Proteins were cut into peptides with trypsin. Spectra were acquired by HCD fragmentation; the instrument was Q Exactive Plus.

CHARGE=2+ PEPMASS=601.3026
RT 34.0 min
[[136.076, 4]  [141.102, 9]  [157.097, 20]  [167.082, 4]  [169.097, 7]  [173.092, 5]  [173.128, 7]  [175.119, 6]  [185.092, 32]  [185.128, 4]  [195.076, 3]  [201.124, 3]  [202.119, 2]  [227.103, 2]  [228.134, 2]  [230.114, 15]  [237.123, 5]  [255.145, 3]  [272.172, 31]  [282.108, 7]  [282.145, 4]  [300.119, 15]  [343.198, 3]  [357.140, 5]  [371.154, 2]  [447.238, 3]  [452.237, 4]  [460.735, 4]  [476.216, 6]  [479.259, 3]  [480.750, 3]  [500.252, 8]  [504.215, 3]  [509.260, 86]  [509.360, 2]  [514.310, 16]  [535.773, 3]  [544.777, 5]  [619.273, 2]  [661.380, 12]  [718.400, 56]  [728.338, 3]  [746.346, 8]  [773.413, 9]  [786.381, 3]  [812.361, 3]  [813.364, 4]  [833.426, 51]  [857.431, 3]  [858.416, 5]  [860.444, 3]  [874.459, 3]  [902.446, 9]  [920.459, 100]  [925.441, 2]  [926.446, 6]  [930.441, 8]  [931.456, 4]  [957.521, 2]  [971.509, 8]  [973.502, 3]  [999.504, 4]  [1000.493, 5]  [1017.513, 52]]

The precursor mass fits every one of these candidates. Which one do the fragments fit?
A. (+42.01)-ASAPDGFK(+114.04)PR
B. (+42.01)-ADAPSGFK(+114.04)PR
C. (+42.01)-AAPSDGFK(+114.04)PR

Choose C, (+42.01)-AAPSDGFK(+114.04)PR.

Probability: 99%
Annotation: 175.119 is y1, 272.172 is y2, 514.310 is y3, 661.380 is y4, 718.400 is y5, 833.426 is y6, 920.459 is y7, 460.735 is y7(2+), 1017.513 is y8, 509.260 is y8(2+), 544.777 is y9(2+), 185.092 is b2, 282.145 is b3, 930.441 is b8, 255.145 is y2-NH3, 902.446 is y7-H2O, 999.504 is y8-H2O, 1000.493 is y8-NH3, 500.252 is y8-H2O(2+), 535.773 is y9-H2O(2+), 167.082 is b2-H2O, 157.097 is a2, 141.102 is internal AP-CO, 169.097 is internal AP, 282.108 is internal PSD-H2O, 300.119 is internal PSD, 357.140 is internal PSDG, 371.154 is internal APSD, 447.238 is internal GFK(+114.04), 746.346 is internal PSDGFK(+114.04)